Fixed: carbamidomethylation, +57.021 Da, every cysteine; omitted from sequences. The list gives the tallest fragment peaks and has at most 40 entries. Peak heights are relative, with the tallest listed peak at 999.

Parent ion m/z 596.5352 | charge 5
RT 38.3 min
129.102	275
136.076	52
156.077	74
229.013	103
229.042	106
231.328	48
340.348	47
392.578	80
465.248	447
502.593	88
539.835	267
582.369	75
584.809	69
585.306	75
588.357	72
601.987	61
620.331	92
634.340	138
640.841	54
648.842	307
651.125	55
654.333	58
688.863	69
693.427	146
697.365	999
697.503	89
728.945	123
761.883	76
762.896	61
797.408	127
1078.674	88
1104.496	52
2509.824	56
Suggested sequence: KPVSAVKPTVAPPLAEPGAGKGLRSEHRE
Conf.: high
Modifications: none; Formula: C131H220N40O39; Precursor mass error: -2.2 ppm; Intensity explained: 73%; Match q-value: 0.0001; Protein: Dihydrolipoyllysine-residue succinyltransferase component of 2-oxoglutarate dehydrogenase complex, mitochondrial (DLST, P36957); Species: Homo sapiens
Fragment annotation: 392.578 b12^3, 465.248 y13^3, 539.835 b11^2, 582.369 b6, 584.809 y10^2, 585.306 y10^2 13C, 588.357 b12^2, 601.987 y17^3, 620.331 y11^2, 634.340 y18^3, 648.842 y12^2, 688.863 y13-17^2, 693.427 b14^2, 697.365 y13^2, 728.945 b15^2, 761.883 y14^2, 797.408 y15^2, 1078.674 b11

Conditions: The sample derives from Homo sapiens. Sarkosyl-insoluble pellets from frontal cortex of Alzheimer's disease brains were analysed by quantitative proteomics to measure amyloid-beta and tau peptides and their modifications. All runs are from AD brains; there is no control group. The sample: material: frontal cortex; clinical group: Alzheimer's disease. The peptides come from proteins digested with Lys-N. The peptide ions were fragmented by HCD; the mass spectrometer was Orbitrap Eclipse.